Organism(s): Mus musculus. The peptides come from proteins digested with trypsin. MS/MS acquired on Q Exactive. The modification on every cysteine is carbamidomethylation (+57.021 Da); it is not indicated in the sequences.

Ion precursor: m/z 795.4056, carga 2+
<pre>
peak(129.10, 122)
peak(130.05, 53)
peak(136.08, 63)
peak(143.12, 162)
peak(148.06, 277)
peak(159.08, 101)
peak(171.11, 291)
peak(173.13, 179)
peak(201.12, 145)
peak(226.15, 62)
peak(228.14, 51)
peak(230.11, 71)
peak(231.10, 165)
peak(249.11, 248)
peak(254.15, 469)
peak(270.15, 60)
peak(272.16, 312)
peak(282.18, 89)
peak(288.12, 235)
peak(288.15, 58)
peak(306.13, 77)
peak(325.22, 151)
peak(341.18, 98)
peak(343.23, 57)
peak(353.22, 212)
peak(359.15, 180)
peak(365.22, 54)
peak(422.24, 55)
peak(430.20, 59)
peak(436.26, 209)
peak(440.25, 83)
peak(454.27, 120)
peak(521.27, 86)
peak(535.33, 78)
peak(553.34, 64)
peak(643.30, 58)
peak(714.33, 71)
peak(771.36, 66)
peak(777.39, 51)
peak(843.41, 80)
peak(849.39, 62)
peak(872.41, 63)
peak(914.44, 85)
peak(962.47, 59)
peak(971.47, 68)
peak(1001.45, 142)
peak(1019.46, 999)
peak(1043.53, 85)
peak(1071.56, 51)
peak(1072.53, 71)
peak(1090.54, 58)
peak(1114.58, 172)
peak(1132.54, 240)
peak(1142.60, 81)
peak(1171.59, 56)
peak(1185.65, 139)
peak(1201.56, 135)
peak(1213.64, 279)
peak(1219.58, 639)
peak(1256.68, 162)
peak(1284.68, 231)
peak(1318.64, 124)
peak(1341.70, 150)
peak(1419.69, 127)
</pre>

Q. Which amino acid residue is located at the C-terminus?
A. E, glutamate.

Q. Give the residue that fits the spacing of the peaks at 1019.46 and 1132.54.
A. Difference 113.08, in line with leucine or isoleucine (L/I) (residue mass 113.08).

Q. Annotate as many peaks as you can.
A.
148.06  y(1) +E
249.11  y(2) +T
306.13  y(3) +G
1019.46  y(10)
1132.54  y(11) +L
1219.58  y(12) +S
1318.64  y(13) +V
1419.69  y(14) +T
171.11  b(2) +VA
272.16  b(3) +T
1071.56  b(10)
1142.60  b(11) +A
1213.64  b(12) +A
1284.68  b(13) +A
1341.70  b(14) +G
130.05  y(1)-H2O
231.10  y(2)-H2O
288.12  y(3)-H2O
359.15  y(4)-H2O
430.20  y(5)-H2O
1001.45  y(10)-H2O
1201.56  y(12)-H2O
254.15  b(3)-H2O
353.22  b(4)-H2O
440.25  b(5)-H2O
553.34  b(6)-H2O
143.12  a(2)
1185.65  a(12)
1256.68  a(13)
159.08  int GT
173.13  int TV-CO
201.12  int TV
230.11  int AGT
270.15  int TVS-H2O
288.15  int TVS
643.30  int PRSCAA

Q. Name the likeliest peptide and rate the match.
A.
1. VATVSLPRSCAAAGTE [0.99]